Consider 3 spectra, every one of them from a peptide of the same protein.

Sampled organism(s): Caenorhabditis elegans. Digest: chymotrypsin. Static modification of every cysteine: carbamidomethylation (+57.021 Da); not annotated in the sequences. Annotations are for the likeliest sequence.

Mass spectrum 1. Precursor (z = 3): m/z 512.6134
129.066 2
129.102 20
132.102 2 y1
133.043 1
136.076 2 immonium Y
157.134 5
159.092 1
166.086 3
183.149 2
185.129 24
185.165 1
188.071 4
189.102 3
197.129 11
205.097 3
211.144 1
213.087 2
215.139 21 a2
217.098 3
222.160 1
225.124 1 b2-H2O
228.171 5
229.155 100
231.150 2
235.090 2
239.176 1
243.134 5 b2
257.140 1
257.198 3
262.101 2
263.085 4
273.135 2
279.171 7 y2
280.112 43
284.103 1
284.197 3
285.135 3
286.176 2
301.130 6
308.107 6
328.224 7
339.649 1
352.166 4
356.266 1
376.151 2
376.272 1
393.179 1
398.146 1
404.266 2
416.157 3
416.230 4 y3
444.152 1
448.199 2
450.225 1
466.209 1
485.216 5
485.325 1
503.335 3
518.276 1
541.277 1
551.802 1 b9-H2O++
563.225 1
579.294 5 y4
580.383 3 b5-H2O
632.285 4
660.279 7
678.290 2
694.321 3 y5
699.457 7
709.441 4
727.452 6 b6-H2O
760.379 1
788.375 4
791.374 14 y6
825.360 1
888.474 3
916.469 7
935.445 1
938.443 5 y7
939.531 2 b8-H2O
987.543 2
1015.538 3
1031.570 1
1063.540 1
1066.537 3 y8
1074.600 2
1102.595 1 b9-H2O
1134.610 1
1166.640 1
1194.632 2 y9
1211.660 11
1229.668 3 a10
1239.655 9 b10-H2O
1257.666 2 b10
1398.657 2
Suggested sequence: EIVKKFPDYHFL (confident)

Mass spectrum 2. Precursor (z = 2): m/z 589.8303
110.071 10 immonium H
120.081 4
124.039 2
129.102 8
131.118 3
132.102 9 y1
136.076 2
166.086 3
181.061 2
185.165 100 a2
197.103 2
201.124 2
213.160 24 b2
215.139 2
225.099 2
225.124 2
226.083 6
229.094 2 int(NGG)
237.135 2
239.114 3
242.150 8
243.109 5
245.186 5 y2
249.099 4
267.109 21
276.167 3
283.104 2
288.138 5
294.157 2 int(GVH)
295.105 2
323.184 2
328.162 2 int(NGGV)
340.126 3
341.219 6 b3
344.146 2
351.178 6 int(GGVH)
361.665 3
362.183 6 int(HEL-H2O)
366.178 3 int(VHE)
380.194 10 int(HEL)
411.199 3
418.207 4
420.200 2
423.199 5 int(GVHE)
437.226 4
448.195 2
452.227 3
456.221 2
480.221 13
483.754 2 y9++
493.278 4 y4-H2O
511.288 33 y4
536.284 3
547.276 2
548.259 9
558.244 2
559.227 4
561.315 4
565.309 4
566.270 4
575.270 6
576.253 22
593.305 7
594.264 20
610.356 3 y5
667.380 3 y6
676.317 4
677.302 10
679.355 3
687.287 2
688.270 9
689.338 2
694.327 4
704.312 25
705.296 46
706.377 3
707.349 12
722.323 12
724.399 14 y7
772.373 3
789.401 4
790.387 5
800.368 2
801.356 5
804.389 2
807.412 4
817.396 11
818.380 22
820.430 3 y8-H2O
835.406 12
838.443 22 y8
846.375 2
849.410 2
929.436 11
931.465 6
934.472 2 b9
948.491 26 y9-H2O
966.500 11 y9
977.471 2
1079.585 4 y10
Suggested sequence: VIQNGGVHELL (confident)

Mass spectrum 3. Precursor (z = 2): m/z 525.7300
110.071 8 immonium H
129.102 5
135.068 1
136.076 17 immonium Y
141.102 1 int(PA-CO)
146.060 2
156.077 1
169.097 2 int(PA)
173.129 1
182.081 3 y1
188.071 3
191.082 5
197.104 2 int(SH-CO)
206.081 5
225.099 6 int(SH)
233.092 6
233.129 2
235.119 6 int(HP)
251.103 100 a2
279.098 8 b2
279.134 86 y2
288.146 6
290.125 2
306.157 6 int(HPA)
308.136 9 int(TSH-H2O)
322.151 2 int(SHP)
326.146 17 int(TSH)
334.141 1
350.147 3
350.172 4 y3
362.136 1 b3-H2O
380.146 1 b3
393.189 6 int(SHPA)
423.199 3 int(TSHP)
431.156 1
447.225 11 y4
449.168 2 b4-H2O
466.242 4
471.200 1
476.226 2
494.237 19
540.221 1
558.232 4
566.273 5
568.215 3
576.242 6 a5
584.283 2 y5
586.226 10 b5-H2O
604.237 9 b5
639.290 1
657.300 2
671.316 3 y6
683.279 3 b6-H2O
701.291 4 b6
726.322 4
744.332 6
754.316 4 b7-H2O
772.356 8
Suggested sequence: DYTSHPAPY (confident)

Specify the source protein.
Putative UDP-glucuronosyltransferase ugt-47 (ugt-47, Q21706).

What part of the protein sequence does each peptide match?
DYTSHPAPY (178-186), EIVKKFPDYHFL (322-333), VIQNGGVHELL (471-481).

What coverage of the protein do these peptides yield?
In residues: 32 of 536, or 6%.